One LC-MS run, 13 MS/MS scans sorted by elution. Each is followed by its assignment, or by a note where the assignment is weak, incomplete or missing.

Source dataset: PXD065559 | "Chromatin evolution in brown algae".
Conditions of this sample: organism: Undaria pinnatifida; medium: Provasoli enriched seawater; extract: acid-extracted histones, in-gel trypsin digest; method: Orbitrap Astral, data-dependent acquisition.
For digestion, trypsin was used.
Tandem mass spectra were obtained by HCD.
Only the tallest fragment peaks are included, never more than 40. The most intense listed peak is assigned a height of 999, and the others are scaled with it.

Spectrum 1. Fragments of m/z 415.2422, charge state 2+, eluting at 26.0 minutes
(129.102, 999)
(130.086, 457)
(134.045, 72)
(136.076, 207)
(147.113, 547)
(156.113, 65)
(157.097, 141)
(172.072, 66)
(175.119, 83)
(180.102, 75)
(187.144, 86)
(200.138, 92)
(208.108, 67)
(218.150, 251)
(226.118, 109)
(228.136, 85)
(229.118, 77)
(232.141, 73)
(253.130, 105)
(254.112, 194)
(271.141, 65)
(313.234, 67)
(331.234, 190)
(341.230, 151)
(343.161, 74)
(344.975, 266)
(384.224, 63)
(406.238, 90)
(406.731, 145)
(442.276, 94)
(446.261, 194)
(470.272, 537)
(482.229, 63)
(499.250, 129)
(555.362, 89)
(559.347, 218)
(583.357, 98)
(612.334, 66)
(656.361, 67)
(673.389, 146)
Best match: (fo)-KNLDLAK
Estimated confidence: highly likely
Matched peaks:
(129.102, 999) <a1>
(130.086, 457) <y1-NH3>
(134.045, 72) <n/a>
(136.076, 207) <n/a>
(147.113, 547) <y1>
(156.113, 65) <n/a>
(157.097, 141) <b1>
(172.072, 66) <n/a>
(175.119, 83) <n/a>
(180.102, 75) <n/a>
(187.144, 86) <n/a>
(200.138, 92) <y2-H2O>
(208.108, 67) <n/a>
(218.150, 251) <y2>
(226.118, 109) <n/a>
(228.136, 85) <internal NL>
(229.118, 77) <internal LD>
(232.141, 73) <n/a>
(253.130, 105) <b2-H2O>
(254.112, 194) <b2-NH3>
(271.141, 65) <b2>
(313.234, 67) <n/a>
(331.234, 190) <y3>
(341.230, 151) <n/a>
(343.161, 74) <internal NLD>
(344.975, 266) <n/a>
(384.224, 63) <b3>
(406.238, 90) <precursor-H2O^2>
(406.731, 145) <precursor-NH3^2>
(442.276, 94) <n/a>
(446.261, 194) <y4>
(470.272, 537) <n/a>
(482.229, 63) <b4-NH3>
(499.250, 129) <b4>
(555.362, 89) <n/a>
(559.347, 218) <y5>
(583.357, 98) <n/a>
(612.334, 66) <b5>
(656.361, 67) <y6-NH3>
(673.389, 146) <y6>

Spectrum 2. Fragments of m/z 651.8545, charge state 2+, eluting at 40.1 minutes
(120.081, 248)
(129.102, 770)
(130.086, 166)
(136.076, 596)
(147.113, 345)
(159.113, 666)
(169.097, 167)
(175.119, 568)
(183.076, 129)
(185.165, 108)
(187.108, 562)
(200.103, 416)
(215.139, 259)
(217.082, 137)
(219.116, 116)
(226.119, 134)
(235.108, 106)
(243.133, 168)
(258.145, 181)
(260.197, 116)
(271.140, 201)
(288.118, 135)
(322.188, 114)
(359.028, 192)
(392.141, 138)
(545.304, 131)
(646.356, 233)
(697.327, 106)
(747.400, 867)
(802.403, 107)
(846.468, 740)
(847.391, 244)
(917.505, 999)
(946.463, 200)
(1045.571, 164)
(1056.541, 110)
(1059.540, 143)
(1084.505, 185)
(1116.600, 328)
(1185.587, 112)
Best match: SVAQAVTTLQER
Estimated confidence: almost certain
Matched peaks:
(120.081, 248) <n/a>
(129.102, 770) <n/a>
(130.086, 166) <n/a>
(136.076, 596) <n/a>
(147.113, 345) <n/a>
(159.113, 666) <a2>
(169.097, 167) <b2-H2O>
(175.119, 568) <y1>
(183.076, 129) <n/a>
(185.165, 108) <n/a>
(187.108, 562) <b2>
(200.103, 416) <internal AQ>
(215.139, 259) <internal TL>
(217.082, 137) <n/a>
(219.116, 116) <n/a>
(226.119, 134) <n/a>
(235.108, 106) <n/a>
(243.133, 168) <n/a>
(258.145, 181) <b3>
(260.197, 116) <n/a>
(271.140, 201) <internal AQA>
(288.118, 135) <n/a>
(322.188, 114) <n/a>
(359.028, 192) <n/a>
(392.141, 138) <n/a>
(545.304, 131) <y4>
(646.356, 233) <y5>
(697.327, 106) <n/a>
(747.400, 867) <y6>
(802.403, 107) <n/a>
(846.468, 740) <y7>
(847.391, 244) <n/a>
(917.505, 999) <y8>
(946.463, 200) <n/a>
(1045.571, 164) <y9>
(1056.541, 110) <n/a>
(1059.540, 143) <n/a>
(1084.505, 185) <n/a>
(1116.600, 328) <y10>
(1185.587, 112) <n/a>

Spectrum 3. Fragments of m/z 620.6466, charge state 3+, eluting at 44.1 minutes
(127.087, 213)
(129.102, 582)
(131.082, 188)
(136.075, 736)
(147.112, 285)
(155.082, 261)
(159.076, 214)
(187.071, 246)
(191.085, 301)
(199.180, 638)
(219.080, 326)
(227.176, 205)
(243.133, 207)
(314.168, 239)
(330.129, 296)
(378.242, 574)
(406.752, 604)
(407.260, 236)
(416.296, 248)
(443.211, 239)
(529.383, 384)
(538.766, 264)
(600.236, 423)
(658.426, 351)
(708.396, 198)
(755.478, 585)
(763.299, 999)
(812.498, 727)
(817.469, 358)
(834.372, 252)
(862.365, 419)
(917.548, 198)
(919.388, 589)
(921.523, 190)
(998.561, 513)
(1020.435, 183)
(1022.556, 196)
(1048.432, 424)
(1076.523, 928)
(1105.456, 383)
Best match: (fo)-NEGRDYVGEGPEILRK
Estimated confidence: more likely than not
Matched peaks:
(127.087, 213) <internal GP-CO>
(129.102, 582) <y1-H2O>
(131.082, 188) <n/a>
(136.075, 736) <Imm-Y>
(147.112, 285) <y1>
(155.082, 261) <internal GP>
(159.076, 214) <internal EG-CO>
(187.071, 246) <internal EG>
(191.085, 301) <n/a>
(199.180, 638) <internal IL-CO>
(219.080, 326) <n/a>
(227.176, 205) <internal IL>
(243.133, 207) <internal EI>
(314.168, 239) <n/a>
(330.129, 296) <n/a>
(378.242, 574) <y6^2>
(406.752, 604) <y7^2>
(407.260, 236) <n/a>
(416.296, 248) <y3>
(443.211, 239) <n/a>
(529.383, 384) <y4>
(538.766, 264) <n/a>
(600.236, 423) <b5>
(658.426, 351) <y5>
(708.396, 198) <n/a>
(755.478, 585) <y6>
(763.299, 999) <b6>
(812.498, 727) <y7>
(817.469, 358) <n/a>
(834.372, 252) <a7>
(862.365, 419) <b7>
(917.548, 198) <n/a>
(919.388, 589) <b8>
(921.523, 190) <n/a>
(998.561, 513) <y9>
(1020.435, 183) <a9>
(1022.556, 196) <n/a>
(1048.432, 424) <b9>
(1076.523, 928) <n/a>
(1105.456, 383) <b10>

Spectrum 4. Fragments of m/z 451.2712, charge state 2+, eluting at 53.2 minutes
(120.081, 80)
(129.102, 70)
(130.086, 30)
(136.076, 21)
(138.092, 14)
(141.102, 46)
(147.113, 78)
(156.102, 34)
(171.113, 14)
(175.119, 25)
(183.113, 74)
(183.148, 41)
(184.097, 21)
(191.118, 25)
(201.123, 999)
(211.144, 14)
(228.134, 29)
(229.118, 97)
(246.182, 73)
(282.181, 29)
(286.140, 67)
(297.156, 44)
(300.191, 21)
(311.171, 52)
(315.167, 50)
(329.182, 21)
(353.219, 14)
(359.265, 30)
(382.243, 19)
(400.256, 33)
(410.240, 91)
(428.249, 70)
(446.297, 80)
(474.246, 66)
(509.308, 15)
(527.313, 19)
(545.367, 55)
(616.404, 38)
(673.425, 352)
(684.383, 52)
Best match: no peptide assigned

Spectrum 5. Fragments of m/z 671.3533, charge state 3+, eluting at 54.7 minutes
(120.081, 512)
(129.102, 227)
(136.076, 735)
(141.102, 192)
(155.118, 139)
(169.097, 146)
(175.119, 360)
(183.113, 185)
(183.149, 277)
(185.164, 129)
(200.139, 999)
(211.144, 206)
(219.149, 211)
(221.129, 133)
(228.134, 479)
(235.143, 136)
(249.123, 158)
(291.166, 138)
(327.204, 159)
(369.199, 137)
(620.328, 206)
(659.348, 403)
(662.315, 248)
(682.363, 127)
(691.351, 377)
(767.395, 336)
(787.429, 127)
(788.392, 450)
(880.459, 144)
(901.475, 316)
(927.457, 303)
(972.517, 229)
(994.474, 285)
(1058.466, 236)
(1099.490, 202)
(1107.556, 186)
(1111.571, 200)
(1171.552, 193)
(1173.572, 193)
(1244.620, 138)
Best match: KYEPGSPPALALEQQIN(deam)R
Estimated confidence: about even
Not ruled out: KYEPGSPPALALEQ(deam)QINR (less likely); KYEPGSPPALALEQQ(deam)INR (less likely)
The site of the modification is ambiguous.
Matched peaks (best match):
(120.081, 512) <n/a>
(129.102, 227) <n/a>
(136.076, 735) <Imm-Y>
(141.102, 192) <n/a>
(155.118, 139) <n/a>
(169.097, 146) <n/a>
(175.119, 360) <y1>
(183.113, 185) <n/a>
(183.149, 277) <n/a>
(185.164, 129) <n/a>
(200.139, 999) <n/a>
(211.144, 206) <n/a>
(219.149, 211) <n/a>
(221.129, 133) <n/a>
(228.134, 479) <n/a>
(235.143, 136) <n/a>
(249.123, 158) <n/a>
(291.166, 138) <n/a>
(327.204, 159) <n/a>
(369.199, 137) <n/a>
(620.328, 206) <n/a>
(659.348, 403) <y5>
(662.315, 248) <b6>
(682.363, 127) <n/a>
(691.351, 377) <n/a>
(767.395, 336) <n/a>
(787.429, 127) <n/a>
(788.392, 450) <y6>
(880.459, 144) <n/a>
(901.475, 316) <y7>
(927.457, 303) <b9>
(972.517, 229) <y8>
(994.474, 285) <n/a>
(1058.466, 236) <n/a>
(1099.490, 202) <n/a>
(1107.556, 186) <n/a>
(1111.571, 200) <b11>
(1171.552, 193) <n/a>
(1173.572, 193) <n/a>
(1244.620, 138) <n/a>

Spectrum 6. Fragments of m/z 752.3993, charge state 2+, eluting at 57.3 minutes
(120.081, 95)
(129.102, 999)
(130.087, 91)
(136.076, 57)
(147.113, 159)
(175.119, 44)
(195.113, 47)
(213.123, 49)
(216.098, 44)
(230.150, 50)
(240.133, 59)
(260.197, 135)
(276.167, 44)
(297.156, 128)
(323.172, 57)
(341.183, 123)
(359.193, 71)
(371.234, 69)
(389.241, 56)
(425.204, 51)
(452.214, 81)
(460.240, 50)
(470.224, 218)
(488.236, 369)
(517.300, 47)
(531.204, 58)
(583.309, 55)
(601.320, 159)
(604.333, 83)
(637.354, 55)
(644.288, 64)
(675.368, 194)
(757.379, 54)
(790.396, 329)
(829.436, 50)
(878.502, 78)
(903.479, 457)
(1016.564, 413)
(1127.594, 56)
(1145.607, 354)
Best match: (fo)-TTKEIIDASQELK
Estimated confidence: highly likely
Matched peaks:
(120.081, 95) <n/a>
(129.102, 999) <y1-H2O>
(130.087, 91) <y1-NH3>
(136.076, 57) <n/a>
(147.113, 159) <y1>
(175.119, 44) <n/a>
(195.113, 47) <n/a>
(213.123, 49) <n/a>
(216.098, 44) <internal SQ>
(230.150, 50) <internal TK>
(240.133, 59) <n/a>
(260.197, 135) <y2>
(276.167, 44) <n/a>
(297.156, 128) <n/a>
(323.172, 57) <n/a>
(341.183, 123) <b3-H2O>
(359.193, 71) <b3>
(371.234, 69) <y3-H2O>
(389.241, 56) <y3>
(425.204, 51) <n/a>
(452.214, 81) <n/a>
(460.240, 50) <a4>
(470.224, 218) <b4-H2O>
(488.236, 369) <b4>
(517.300, 47) <y4>
(531.204, 58) <n/a>
(583.309, 55) <b5-H2O>
(601.320, 159) <b5>
(604.333, 83) <y5>
(637.354, 55) <y11^2>
(644.288, 64) <n/a>
(675.368, 194) <y6>
(757.379, 54) <n/a>
(790.396, 329) <y7>
(829.436, 50) <b7>
(878.502, 78) <n/a>
(903.479, 457) <y8>
(1016.564, 413) <y9>
(1127.594, 56) <y10-H2O>
(1145.607, 354) <y10>

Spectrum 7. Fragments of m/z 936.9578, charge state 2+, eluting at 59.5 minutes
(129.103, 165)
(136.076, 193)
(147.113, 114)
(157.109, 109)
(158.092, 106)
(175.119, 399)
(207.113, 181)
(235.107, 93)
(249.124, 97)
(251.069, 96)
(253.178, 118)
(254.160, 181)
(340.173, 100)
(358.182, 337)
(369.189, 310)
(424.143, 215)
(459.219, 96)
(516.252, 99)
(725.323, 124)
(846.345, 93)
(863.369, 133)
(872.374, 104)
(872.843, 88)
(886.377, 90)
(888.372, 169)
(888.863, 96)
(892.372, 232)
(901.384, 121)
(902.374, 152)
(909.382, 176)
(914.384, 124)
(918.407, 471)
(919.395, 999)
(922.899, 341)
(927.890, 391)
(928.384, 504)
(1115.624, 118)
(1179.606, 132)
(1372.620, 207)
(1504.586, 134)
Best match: SFDTEIDSLSNQIM(ox)KK isolated at M+1
Estimated confidence: about even
Matched peaks:
(129.103, 165) <y1-H2O>
(136.076, 193) <n/a>
(147.113, 114) <y1>
(157.109, 109) <n/a>
(158.092, 106) <n/a>
(175.119, 399) <n/a>
(207.113, 181) <a2>
(235.107, 93) <b2>
(249.124, 97) <n/a>
(251.069, 96) <n/a>
(253.178, 118) <n/a>
(254.160, 181) <n/a>
(340.173, 100) <n/a>
(358.182, 337) <n/a>
(369.189, 310) <n/a>
(424.143, 215) <n/a>
(459.219, 96) <n/a>
(516.252, 99) <n/a>
(725.323, 124) <n/a>
(846.345, 93) <n/a>
(863.369, 133) <n/a>
(872.374, 104) <n/a>
(872.843, 88) <n/a>
(886.377, 90) <n/a>
(888.372, 169) <n/a>
(888.863, 96) <n/a>
(892.372, 232) <n/a>
(901.384, 121) <n/a>
(902.374, 152) <n/a>
(909.382, 176) <n/a>
(914.384, 124) <n/a>
(918.407, 471) <n/a>
(919.395, 999) <n/a>
(922.899, 341) <n/a>
(927.890, 391) <n/a>
(928.384, 504) <n/a>
(1115.624, 118) <n/a>
(1179.606, 132) <y10>
(1372.620, 207) <n/a>
(1504.586, 134) <n/a>

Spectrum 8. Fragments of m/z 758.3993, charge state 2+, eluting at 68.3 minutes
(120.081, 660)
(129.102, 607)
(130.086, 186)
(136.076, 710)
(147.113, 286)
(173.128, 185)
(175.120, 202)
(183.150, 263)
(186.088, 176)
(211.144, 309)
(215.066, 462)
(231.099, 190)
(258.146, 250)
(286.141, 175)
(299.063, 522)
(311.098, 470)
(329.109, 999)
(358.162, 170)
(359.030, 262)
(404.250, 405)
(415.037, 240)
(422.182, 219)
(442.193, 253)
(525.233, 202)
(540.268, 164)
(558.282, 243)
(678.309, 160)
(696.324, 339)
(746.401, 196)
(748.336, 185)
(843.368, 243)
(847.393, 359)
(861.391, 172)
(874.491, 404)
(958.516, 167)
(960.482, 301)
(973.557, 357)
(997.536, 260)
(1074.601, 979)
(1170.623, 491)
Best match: (fo)-DANITVDELIKEK
Estimated confidence: about even
Matched peaks:
(120.081, 660) <n/a>
(129.102, 607) <y1-H2O>
(130.086, 186) <y1-NH3>
(136.076, 710) <n/a>
(147.113, 286) <y1>
(173.128, 185) <n/a>
(175.120, 202) <n/a>
(183.150, 263) <n/a>
(186.088, 176) <n/a>
(211.144, 309) <n/a>
(215.066, 462) <b2>
(231.099, 190) <n/a>
(258.146, 250) <y2-H2O>
(286.141, 175) <n/a>
(299.063, 522) <n/a>
(311.098, 470) <b3-H2O>
(329.109, 999) <b3>
(358.162, 170) <internal DEL>
(359.030, 262) <n/a>
(404.250, 405) <y3>
(415.037, 240) <n/a>
(422.182, 219) <n/a>
(442.193, 253) <b4>
(525.233, 202) <b5-H2O>
(540.268, 164) <n/a>
(558.282, 243) <n/a>
(678.309, 160) <n/a>
(696.324, 339) <n/a>
(746.401, 196) <n/a>
(748.336, 185) <n/a>
(843.368, 243) <n/a>
(847.393, 359) <n/a>
(861.391, 172) <n/a>
(874.491, 404) <y7>
(958.516, 167) <n/a>
(960.482, 301) <n/a>
(973.557, 357) <y8>
(997.536, 260) <n/a>
(1074.601, 979) <y9>
(1170.623, 491) <n/a>

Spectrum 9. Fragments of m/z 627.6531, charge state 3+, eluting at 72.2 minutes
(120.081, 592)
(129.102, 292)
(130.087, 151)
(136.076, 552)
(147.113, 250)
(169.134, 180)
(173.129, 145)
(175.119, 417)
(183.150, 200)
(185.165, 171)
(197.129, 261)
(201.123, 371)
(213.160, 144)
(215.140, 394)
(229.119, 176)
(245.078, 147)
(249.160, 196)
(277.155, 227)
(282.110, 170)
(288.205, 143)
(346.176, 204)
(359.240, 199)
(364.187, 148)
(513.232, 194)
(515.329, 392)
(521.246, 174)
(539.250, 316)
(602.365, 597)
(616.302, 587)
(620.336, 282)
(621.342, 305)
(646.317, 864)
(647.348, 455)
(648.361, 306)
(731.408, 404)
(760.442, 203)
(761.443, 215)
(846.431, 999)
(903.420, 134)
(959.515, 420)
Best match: EISNSYNILDESGVALR isolated at M+1
Estimated confidence: almost certain
Matched peaks:
(120.081, 592) <n/a>
(129.102, 292) <n/a>
(130.087, 151) <n/a>
(136.076, 552) <Imm-Y>
(147.113, 250) <n/a>
(169.134, 180) <n/a>
(173.129, 145) <n/a>
(175.119, 417) <y1>
(183.150, 200) <n/a>
(185.165, 171) <n/a>
(197.129, 261) <n/a>
(201.123, 371) <n/a>
(213.160, 144) <n/a>
(215.140, 394) <a2>
(229.119, 176) <n/a>
(245.078, 147) <n/a>
(249.160, 196) <n/a>
(277.155, 227) <n/a>
(282.110, 170) <n/a>
(288.205, 143) <y2>
(346.176, 204) <n/a>
(359.240, 199) <y3>
(364.187, 148) <n/a>
(513.232, 194) <b5-H2O>
(515.329, 392) <y5>
(521.246, 174) <n/a>
(539.250, 316) <n/a>
(602.365, 597) <y6>
(616.302, 587) <n/a>
(620.336, 282) <n/a>
(621.342, 305) <n/a>
(646.317, 864) <n/a>
(647.348, 455) <n/a>
(648.361, 306) <n/a>
(731.408, 404) <y7>
(760.442, 203) <n/a>
(761.443, 215) <n/a>
(846.431, 999) <y8>
(903.420, 134) <b8-H2O>
(959.515, 420) <y9>

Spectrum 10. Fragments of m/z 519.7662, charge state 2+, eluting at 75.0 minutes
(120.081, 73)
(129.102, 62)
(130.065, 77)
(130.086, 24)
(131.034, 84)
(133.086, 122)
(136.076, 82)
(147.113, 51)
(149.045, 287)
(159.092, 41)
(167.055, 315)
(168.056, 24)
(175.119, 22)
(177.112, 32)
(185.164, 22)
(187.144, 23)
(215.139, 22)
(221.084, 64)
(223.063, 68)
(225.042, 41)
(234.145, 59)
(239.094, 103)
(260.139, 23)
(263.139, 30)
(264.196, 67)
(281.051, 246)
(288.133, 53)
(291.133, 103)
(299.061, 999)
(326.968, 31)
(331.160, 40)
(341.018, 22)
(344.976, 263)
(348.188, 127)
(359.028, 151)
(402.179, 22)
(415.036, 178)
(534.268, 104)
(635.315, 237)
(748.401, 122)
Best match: (fo)-YVITWNSK
Estimated confidence: highly likely
Matched peaks:
(120.081, 73) <n/a>
(129.102, 62) <y1-H2O>
(130.065, 77) <n/a>
(130.086, 24) <y1-NH3>
(131.034, 84) <n/a>
(133.086, 122) <n/a>
(136.076, 82) <Imm-Y>
(147.113, 51) <y1>
(149.045, 287) <n/a>
(159.092, 41) <Imm-W>
(167.055, 315) <n/a>
(168.056, 24) <n/a>
(175.119, 22) <n/a>
(177.112, 32) <n/a>
(185.164, 22) <n/a>
(187.144, 23) <n/a>
(215.139, 22) <n/a>
(221.084, 64) <n/a>
(223.063, 68) <n/a>
(225.042, 41) <n/a>
(234.145, 59) <y2>
(239.094, 103) <n/a>
(260.139, 23) <n/a>
(263.139, 30) <a2>
(264.196, 67) <n/a>
(281.051, 246) <n/a>
(288.133, 53) <n/a>
(291.133, 103) <b2>
(299.061, 999) <n/a>
(326.968, 31) <n/a>
(331.160, 40) <y3-NH3>
(341.018, 22) <n/a>
(344.976, 263) <n/a>
(348.188, 127) <y3>
(359.028, 151) <n/a>
(402.179, 22) <internal TWN>
(415.036, 178) <n/a>
(534.268, 104) <y4>
(635.315, 237) <y5>
(748.401, 122) <y6>

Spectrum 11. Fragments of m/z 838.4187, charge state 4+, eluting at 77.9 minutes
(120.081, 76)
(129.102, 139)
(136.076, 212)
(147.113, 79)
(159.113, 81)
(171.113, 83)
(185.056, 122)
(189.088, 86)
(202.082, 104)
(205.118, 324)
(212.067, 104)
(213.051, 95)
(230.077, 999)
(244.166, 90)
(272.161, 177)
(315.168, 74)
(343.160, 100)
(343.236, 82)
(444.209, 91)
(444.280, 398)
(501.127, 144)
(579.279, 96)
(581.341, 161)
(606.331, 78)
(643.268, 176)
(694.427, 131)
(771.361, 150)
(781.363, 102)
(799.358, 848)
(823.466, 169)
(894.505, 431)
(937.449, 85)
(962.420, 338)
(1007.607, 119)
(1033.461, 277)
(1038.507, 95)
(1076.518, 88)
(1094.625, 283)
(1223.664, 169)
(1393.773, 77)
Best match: (fo)-NSITGLVDYM(ox)KNPTTYDGLESIAEIHPSIK
Estimated confidence: less likely
Matched peaks:
(120.081, 76) <n/a>
(129.102, 139) <y1-H2O>
(136.076, 212) <Imm-Y>
(147.113, 79) <y1>
(159.113, 81) <n/a>
(171.113, 83) <internal GL>
(185.056, 122) <n/a>
(189.088, 86) <n/a>
(202.082, 104) <a2>
(205.118, 324) <n/a>
(212.067, 104) <b2-H2O>
(213.051, 95) <b2-NH3>
(230.077, 999) <b2>
(244.166, 90) <n/a>
(272.161, 177) <internal ITG>
(315.168, 74) <a3>
(343.160, 100) <b3>
(343.236, 82) <n/a>
(444.209, 91) <b4>
(444.280, 398) <y4>
(501.127, 144) <n/a>
(579.279, 96) <n/a>
(581.341, 161) <y5>
(606.331, 78) <n/a>
(643.268, 176) <n/a>
(694.427, 131) <y6>
(771.361, 150) <n/a>
(781.363, 102) <b14-NH3^2>
(799.358, 848) <n/a>
(823.466, 169) <y7>
(894.505, 431) <y8>
(937.449, 85) <n/a>
(962.420, 338) <n/a>
(1007.607, 119) <n/a>
(1033.461, 277) <n/a>
(1038.507, 95) <n/a>
(1076.518, 88) <n/a>
(1094.625, 283) <y10>
(1223.664, 169) <y11>
(1393.773, 77) <y13>

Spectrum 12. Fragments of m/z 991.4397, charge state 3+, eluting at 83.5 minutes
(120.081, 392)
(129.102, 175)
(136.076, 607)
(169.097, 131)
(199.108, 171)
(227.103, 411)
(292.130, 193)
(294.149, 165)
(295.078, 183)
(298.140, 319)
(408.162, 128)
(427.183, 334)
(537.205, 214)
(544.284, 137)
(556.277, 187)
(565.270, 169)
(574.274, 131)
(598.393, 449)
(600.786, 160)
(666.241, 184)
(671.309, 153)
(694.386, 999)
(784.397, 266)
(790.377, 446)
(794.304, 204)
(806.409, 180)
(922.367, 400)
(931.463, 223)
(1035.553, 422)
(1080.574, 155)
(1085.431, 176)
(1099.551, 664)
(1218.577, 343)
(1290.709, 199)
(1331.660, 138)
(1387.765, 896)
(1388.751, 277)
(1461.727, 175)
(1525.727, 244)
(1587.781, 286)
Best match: M(diox)MLEEQQYQFSPEAEPAFLDYVM(ox)K
Estimated confidence: about even
Not ruled out: MM(diox)LEEQQYQFSPEAEPAFLDYVM(ox)K (about even)
The site of the modification is ambiguous.
Matched peaks (best match):
(120.081, 392) <Imm-F>
(129.102, 175) <y1-H2O>
(136.076, 607) <Imm-Y>
(169.097, 131) <internal PA>
(199.108, 171) <internal PE-CO>
(227.103, 411) <internal PE>
(292.130, 193) <internal QY>
(294.149, 165) <y2>
(295.078, 183) <b2>
(298.140, 319) <internal PEA>
(408.162, 128) <b3>
(427.183, 334) <internal PEAE>
(537.205, 214) <b4>
(544.284, 137) <n/a>
(556.277, 187) <y4>
(565.270, 169) <n/a>
(574.274, 131) <n/a>
(598.393, 449) <n/a>
(600.786, 160) <n/a>
(666.241, 184) <b5>
(671.309, 153) <y5>
(694.386, 999) <n/a>
(784.397, 266) <y6>
(790.377, 446) <n/a>
(794.304, 204) <b6>
(806.409, 180) <n/a>
(922.367, 400) <b7>
(931.463, 223) <y7>
(1035.553, 422) <y9-CH4SO>
(1080.574, 155) <n/a>
(1085.431, 176) <b8>
(1099.551, 664) <y9>
(1218.577, 343) <n/a>
(1290.709, 199) <n/a>
(1331.660, 138) <n/a>
(1387.765, 896) <n/a>
(1388.751, 277) <n/a>
(1461.727, 175) <y13-CH4SO>
(1525.727, 244) <y13>
(1587.781, 286) <n/a>

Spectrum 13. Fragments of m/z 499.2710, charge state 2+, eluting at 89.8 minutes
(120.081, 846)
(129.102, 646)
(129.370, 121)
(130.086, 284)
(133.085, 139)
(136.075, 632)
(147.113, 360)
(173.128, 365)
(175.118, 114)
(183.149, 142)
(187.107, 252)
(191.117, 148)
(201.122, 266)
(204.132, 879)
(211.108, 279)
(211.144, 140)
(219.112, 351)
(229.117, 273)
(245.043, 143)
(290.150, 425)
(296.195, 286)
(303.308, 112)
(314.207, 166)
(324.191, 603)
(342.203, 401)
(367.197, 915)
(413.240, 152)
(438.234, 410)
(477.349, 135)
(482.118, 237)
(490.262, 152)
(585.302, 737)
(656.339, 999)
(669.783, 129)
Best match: (fo)-LSLAFAYGK
Estimated confidence: highly likely
Matched peaks:
(120.081, 846) <Imm-F>
(129.102, 646) <y1-H2O>
(129.370, 121) <n/a>
(130.086, 284) <y1-NH3>
(133.085, 139) <n/a>
(136.075, 632) <Imm-Y>
(147.113, 360) <y1>
(173.128, 365) <n/a>
(175.118, 114) <n/a>
(183.149, 142) <n/a>
(187.107, 252) <y2-NH3>
(191.117, 148) <internal AF-CO>
(201.122, 266) <a2>
(204.132, 879) <y2>
(211.108, 279) <b2-H2O>
(211.144, 140) <n/a>
(219.112, 351) <internal AF>
(229.117, 273) <b2>
(245.043, 143) <n/a>
(290.150, 425) <internal AFA>
(296.195, 286) <n/a>
(303.308, 112) <n/a>
(314.207, 166) <a3>
(324.191, 603) <b3-H2O>
(342.203, 401) <b3>
(367.197, 915) <y3>
(413.240, 152) <b4>
(438.234, 410) <y4>
(477.349, 135) <n/a>
(482.118, 237) <n/a>
(490.262, 152) <precursor-H2O^2>
(585.302, 737) <y5>
(656.339, 999) <y6>
(669.783, 129) <n/a>